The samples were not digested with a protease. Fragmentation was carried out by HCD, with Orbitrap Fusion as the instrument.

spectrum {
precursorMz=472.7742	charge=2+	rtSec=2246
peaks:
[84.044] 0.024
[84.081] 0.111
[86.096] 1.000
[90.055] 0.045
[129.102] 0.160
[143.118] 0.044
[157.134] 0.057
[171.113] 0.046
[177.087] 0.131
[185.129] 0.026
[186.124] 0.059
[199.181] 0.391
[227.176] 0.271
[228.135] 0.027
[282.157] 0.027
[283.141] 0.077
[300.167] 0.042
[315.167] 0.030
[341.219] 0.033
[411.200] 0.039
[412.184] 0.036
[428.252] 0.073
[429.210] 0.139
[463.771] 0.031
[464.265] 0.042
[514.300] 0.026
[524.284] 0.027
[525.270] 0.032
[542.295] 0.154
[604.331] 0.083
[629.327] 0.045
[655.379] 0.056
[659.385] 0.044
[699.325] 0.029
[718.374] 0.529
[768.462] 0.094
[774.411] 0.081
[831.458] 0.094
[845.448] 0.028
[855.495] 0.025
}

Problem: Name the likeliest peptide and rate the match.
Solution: ILNGKEISA (near certain, 99%)

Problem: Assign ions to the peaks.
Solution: {"y1": 90.06, "y2": 177.09, "y6": 604.33, "y7": 718.37, "y8": 831.46, "b2": 227.18, "b3": 341.22, "b6": 655.38, "b7": 768.46, "b8": 855.50, "b8²⁺": 428.25, "a2": 199.18, "prec-H2O²⁺": 463.77, "prec-NH3²⁺": 464.27, "int GK": 186.12, "int LN": 228.14, "int NGK": 300.17, "int GKE": 315.17, "int NGKE": 429.21, "immonium E-H2O": 84.04, "immonium K-NH3": 84.08, "immonium L/I": 86.10}

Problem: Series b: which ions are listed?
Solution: b2, b3, b6, b7 and b8.